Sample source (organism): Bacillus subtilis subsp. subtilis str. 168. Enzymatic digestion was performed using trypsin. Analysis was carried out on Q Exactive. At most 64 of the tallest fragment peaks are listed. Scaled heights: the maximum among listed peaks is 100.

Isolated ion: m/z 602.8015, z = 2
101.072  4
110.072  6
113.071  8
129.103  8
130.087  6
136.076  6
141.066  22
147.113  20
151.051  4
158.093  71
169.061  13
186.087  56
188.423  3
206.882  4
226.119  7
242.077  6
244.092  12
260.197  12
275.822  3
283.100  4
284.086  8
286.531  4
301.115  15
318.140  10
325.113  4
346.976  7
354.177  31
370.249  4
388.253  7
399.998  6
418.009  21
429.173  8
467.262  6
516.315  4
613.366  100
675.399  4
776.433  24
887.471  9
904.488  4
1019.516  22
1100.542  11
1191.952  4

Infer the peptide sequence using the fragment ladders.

The precursor m/z of 602.8015 at charge 2+ translates to a neutral mass of 1203.588 Da.

y series, C-terminal residue first, counted from water plus a proton (19.018):
y1 147.113: +128.095 = K
y2 260.197: +113.084 = L/I
y3 388.253: +128.056 = Q
y4 516.315: +128.062 = Q
y5 613.366: +97.051 = P
y6 776.433: +163.067 = Y
y7 904.488: +128.055 = Q
y8 1019.516: +115.028 = D
What is left from the last y ion to MH+: 185.08 = maybe A + N, or G + Q; order not shown

b ions in order from the N-terminus, measured from a proton (1.007):
b2 186.087: +185.080 = maybe A + N, or G + Q; order not shown
b3 301.115: +115.028 = D
b4 429.173: +128.058 = Q

Together the steps give {185.080}DQYPQQLK, with each open stretch written as its mass. L = Leu or Ile.

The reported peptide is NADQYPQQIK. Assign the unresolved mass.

The gap of 185.080 is NA, calculated 185.080.
Its calculated mass is 1203.588 Da, and the precursor gives 1203.588.

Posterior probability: 99%
Fragment ions:
immonium Q 101.072
y_1-H2O 129.103
y_1-NH3 130.087
immonium Y 136.076
y_1 147.113
a_2 158.093
b_2-NH3 169.061
b_2 186.087
int(PQ) 226.119
int(DQ) 244.092
y_2 260.197
b_3-H2O 283.100
b_3-NH3 284.086
b_3 301.115
int(PQQ) 354.177
y_3 388.253
b_4 429.173
int(PQQI) 467.262
y_4 516.315
y_5 613.366
y_6 776.433
y_7 904.488
y_8 1019.516